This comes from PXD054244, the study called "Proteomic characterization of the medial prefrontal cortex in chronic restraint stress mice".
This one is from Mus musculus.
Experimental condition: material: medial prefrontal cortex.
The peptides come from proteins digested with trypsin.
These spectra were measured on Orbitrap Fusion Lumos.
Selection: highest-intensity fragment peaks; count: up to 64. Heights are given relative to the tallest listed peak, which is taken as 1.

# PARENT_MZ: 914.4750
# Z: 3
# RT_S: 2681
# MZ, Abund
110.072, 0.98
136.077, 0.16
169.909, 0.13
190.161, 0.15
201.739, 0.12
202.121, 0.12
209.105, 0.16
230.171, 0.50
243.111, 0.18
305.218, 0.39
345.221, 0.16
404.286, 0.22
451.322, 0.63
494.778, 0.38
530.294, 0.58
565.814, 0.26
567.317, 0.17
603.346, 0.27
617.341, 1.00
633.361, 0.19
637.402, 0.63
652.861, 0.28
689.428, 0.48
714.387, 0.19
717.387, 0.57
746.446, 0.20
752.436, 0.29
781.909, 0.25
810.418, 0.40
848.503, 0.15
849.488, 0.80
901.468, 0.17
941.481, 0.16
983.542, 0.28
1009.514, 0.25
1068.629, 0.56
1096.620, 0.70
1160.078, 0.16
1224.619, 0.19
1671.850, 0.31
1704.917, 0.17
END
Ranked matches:
- (tmtpro)-RIDYMLHAEEGLC(cam)PDWK(tmtpro), probability 0.99
Mods: a TMTpro tag on the N-terminus, carbamidomethylation on C13 and a TMTpro tag on K17 | Formula: C110[13C]14H191N27[15N]4O34S2 | Calculated monoisotopic mass: 2740.3962 Da | Mass error: +2.5 ppm | Bonds covered: 13 of 16 | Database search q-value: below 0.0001 | Protein: Sphingomyelin phosphodiesterase 3 (Smpd3, Q9JJY3) | Location: 605-621 | Taxon: Mus musculus | Precursor neutral mass: 2740.403 Da | Stretches of unproven order: R1-D3, Y4-M5
Annotated peaks: 110.072 [imm H], 136.077 [imm Y], 209.105 [internal-HA], 305.218 [intact tag], 345.221 [b3++], 451.322 [y1], 617.341 [b7++], 637.402 [y2], 652.861 [b8++], 689.428 [b3], 717.387 [b9++], 752.436 [y3], 781.909 [b10++], 810.418 [b11++], 849.488 [y4], 983.542 [b5], 1009.514 [y5], 1068.629 [a6], 1096.620 [b6]